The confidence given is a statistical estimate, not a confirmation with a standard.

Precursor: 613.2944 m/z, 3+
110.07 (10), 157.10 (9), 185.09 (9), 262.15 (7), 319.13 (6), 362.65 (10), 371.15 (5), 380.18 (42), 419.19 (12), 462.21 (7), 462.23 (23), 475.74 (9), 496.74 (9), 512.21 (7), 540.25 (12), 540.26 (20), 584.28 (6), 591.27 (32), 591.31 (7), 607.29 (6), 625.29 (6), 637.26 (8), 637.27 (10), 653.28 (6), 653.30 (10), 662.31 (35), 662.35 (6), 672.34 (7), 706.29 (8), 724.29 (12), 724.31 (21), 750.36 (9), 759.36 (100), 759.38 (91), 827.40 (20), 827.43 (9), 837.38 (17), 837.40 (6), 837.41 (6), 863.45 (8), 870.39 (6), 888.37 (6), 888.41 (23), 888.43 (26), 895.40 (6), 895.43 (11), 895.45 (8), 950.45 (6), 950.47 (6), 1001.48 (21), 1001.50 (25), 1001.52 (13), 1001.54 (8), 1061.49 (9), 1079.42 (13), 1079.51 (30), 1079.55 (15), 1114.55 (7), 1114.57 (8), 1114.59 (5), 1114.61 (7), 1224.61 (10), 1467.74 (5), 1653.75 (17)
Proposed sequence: SPGESEHLLEPAEAERS (0.99)
Mods: none
Chemical formula: C76H120N22O31
Theoretical neutral mass: 1836.8490 Da
Cleavages seen: 11 of 16
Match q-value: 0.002
What each peak is:
110.07 10 imm(H)
157.10 9 a2+
185.09 9 b2+
262.15 7 y2+
319.13 6 n/a
362.65 10 b7++
371.15 5 b4+
380.18 42 y7++
419.19 12 b8++
462.21 7 n/a
462.23 23 y4+
475.74 9 b9++
496.74 9 n/a
512.21 7 n/a
540.25 12 n/a
540.26 20 b10++
584.28 6 y16+++
591.27 32 y5+
591.31 7 n/a
607.29 6 precursor-H2O+++
625.29 6 n/a
637.26 8 int. PGESEH
637.27 10 n/a
653.28 6 n/a
653.30 10 n/a
662.31 35 y6+
662.35 6 n/a
672.34 7 n/a
706.29 8 b7-H2O+
724.29 12 b7+
724.31 21 n/a
750.36 9 n/a
759.36 100 y7+
759.38 91 n/a
827.40 20 y15++
827.43 9 n/a
837.38 17 b8+
837.40 6 n/a
837.41 6 n/a
863.45 8 n/a
870.39 6 y8-H2O+
888.37 6 n/a
888.41 23 y8+
888.43 26 n/a
895.40 6 n/a
895.43 11 n/a
895.45 8 n/a
950.45 6 b9+
950.47 6 n/a
1001.48 21 n/a
1001.50 25 y9+
1001.52 13 n/a
1001.54 8 n/a
1061.49 9 b10-H2O+
1079.42 13 n/a
1079.51 30 b10+
1079.55 15 n/a
1114.55 7 n/a
1114.57 8 y10+
1114.59 5 n/a
1114.61 7 n/a
1224.61 10 n/a
1467.74 5 y13+
1653.75 17 y15+

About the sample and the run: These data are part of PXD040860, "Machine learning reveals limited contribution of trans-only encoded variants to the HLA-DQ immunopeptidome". The biological source of the sample is Homo sapiens. Experimental condition: run type: fraction series; strain: IHW09075; material: HLA-homozygous B lymphoblastoid cells; medium: RPMI with 15% fetal bovine serum and sodium pyruvate; extract: HLA-DQ-bound peptides (SPVL3 antibody affinity eluate); fraction: RP-HPLC fraction 18. The peptides under study were measured in the absence of a protease digestion step. MS/MS acquired on TripleTOF 5600.